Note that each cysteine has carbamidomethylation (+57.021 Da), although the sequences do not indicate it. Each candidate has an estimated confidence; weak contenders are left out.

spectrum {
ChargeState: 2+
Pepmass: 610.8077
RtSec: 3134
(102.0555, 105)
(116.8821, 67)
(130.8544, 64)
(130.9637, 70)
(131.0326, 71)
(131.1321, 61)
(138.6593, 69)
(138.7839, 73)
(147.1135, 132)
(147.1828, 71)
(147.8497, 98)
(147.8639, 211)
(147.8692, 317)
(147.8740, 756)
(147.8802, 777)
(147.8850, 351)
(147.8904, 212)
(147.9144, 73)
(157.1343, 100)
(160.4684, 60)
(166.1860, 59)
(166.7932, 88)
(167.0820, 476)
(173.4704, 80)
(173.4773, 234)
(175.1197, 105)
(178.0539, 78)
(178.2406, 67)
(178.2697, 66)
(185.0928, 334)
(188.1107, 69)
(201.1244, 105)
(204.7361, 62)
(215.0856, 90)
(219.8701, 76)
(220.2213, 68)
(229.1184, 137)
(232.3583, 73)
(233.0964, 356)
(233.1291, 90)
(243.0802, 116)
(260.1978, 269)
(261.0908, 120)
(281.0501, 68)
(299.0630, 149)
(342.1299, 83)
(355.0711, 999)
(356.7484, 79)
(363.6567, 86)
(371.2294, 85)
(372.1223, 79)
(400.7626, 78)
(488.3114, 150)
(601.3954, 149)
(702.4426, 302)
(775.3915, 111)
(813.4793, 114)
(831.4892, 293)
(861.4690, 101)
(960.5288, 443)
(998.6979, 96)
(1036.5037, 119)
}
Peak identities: 102.0555 a1, 147.1135 y1, 233.0964 a2, 243.0802 b2-H2O, 260.1978 y2, 261.0908 b2, 371.2294 y3-H2O, 372.1223 b3-H2O, 488.3114 y4, 601.3954 y5, 702.4426 y6, 813.4793 y7-H2O, 831.4892 y7, 960.5288 y8
Peptide: EMEETLVELK, probability 0.99
Monoisotopic mass: 1219.6006 Da
Mass error: +0.2 ppm
Share of listed intensity explained: 26%
Backbone bonds with an ion: 7 of 9
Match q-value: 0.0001
From protein: Phage shock protein A (pspA, Q726W8)
Residues: 35-44
Observed mass: 1219.601 Da
Order taken from the database: E1-M2, V7-E8

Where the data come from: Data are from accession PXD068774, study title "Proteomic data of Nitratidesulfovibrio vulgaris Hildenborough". Sample from Nitratidesulfovibrio vulgaris str. Hildenborough. Recorded for this sample: strain: Hildenborough DSM 644; material: whole cell pellet; treatment: no sulfamethoxazole; dose: 0 µM; medium: hydrogen, acetate, sulfate; time: day 31, late stationary phase; extract: tryptic digest of crude extract. Digested with trypsin. Fragment spectra were generated by HCD and measured on Orbitrap Fusion.